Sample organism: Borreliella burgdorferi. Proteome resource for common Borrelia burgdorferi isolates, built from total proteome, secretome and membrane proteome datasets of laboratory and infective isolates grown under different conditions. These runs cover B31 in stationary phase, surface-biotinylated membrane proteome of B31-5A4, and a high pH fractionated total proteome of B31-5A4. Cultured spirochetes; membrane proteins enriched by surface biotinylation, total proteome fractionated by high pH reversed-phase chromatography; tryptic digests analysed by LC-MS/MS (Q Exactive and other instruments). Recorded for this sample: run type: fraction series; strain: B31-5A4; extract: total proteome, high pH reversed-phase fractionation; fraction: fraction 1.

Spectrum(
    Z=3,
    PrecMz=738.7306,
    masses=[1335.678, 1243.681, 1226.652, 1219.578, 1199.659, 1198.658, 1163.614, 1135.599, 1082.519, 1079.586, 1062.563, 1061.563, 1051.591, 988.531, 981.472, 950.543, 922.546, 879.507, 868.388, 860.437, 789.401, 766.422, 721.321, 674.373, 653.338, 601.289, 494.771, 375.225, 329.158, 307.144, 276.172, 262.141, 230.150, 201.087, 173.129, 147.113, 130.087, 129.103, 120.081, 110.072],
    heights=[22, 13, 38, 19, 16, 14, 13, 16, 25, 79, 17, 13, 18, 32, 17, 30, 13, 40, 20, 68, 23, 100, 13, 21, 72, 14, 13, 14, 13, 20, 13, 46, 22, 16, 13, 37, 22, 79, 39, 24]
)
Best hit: (+42.01)-ERPLN(+0.98)IIAEFKADGLEIDK, probability 0.99
Mods: acetylation on the N-terminus and deamidation on N5; Elemental formula: C99H160N24O33; Matched intensity: 80%; Cleavages seen: 12 of 18
Interpreted peaks: 147.11 y1 +K; 262.14 y2 +D; 375.23 y3 +I; 674.37 y6 +GLE; 789.40 y7 +D; 860.44 y8 +A; 988.53 y9 +K; 494.77 y9²⁺; 1135.60 y10 +F; 1335.68 y12 +AE; 653.34 b5; 766.42 b6 +I; 879.51 b7 +I; 950.54 b8 +A; 1079.59 b9 +E; 1226.65 b10 +F; 129.10 y1-H2O; 130.09 y1-NH3; 1061.56 b9-H2O; 1062.56 b9-NH3; 922.55 a8; 1051.59 a9; 1198.66 a10; 201.09 internal AE; 276.17 internal FK; 120.08 imm. F; 1199.66 a10 isotope